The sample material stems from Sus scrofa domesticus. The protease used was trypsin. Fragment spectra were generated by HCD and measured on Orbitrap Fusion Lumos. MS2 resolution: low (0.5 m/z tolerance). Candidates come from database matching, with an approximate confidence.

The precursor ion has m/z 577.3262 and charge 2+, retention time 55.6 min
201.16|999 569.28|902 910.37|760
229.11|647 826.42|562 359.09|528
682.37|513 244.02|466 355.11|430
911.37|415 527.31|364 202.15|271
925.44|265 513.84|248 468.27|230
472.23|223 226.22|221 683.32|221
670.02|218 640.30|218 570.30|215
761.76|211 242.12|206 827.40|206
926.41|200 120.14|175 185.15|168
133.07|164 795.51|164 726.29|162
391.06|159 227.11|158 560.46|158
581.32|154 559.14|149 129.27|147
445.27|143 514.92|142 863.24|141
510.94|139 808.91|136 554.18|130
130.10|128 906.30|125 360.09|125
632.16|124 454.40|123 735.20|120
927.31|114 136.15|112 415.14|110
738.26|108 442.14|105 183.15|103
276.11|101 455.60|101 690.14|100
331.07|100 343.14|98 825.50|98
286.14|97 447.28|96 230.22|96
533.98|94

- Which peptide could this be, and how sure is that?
  DQDLITIIGR(+10.01) (99%)

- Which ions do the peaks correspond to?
  185.15 y1; 242.12 y2; 244.02 b2; 331.07 a3; 355.11 y3; 359.09 b3; 360.09 b3 isotope; 468.27 y4; 472.23 b4; 569.28 y5; 570.30 y5 isotope; 682.37 y6; 683.32 y6 isotope; 795.51 y7; 910.37 y8; 911.37 y8 isotope

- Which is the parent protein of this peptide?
  Vigilin (HDLBP, A0A0B8S073), residues 770 to 779.

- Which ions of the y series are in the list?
  y1, y2, y3, y4, y5, y6, y7 and y8.

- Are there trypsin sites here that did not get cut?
  Missed sites: 0.